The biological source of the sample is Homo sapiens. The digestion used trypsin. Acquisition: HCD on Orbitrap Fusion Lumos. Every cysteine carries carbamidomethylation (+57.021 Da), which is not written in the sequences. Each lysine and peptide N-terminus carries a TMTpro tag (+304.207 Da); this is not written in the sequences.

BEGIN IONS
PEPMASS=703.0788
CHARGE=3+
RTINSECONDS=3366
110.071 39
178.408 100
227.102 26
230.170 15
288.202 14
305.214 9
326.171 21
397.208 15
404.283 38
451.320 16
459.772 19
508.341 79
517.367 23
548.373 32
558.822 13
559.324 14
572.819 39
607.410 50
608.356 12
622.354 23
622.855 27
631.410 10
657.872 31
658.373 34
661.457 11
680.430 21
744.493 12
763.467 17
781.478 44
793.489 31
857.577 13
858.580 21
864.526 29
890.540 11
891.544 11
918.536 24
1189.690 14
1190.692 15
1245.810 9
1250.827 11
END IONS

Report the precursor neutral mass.
Subtract 1.00728 from the m/z and multiply the result by 3: 2106.215 Da.

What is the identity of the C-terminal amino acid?
Lysine (K).

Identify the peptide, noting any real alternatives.
1) VIYTHPEVAWVGK: 99%

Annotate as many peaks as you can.
451.320 [y1], 508.341 [y2], 607.410 [y3], 793.489 [y4], 864.526 [y5], 1189.690 [y8], 404.283 [b1], 517.367 [b2], 680.430 [b3], 781.478 [b4], 918.536 [b5], 459.772 [b5^2], 572.819 [b7^2], 622.354 [b8^2], 657.872 [b9^2], 763.467 [b4-18], 890.540 [a5], 227.102 [int PE], 326.171 [int PEV], 397.208 [int PEVA], 110.071 [immonium H], 305.214 [intact tag], 622.855 [b8^2 iso1], 658.373 [b9^2 iso1], 891.544 [a5 iso1], 1190.692 [y8 iso1]

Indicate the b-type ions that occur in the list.
b1, b2, b3, b4, b5, b7, b8 and b9.

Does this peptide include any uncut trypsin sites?
No.

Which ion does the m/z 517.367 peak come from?
The annotation at m/z 517.367 is b2, which stands for the first 2 residues (VI), charge 1+.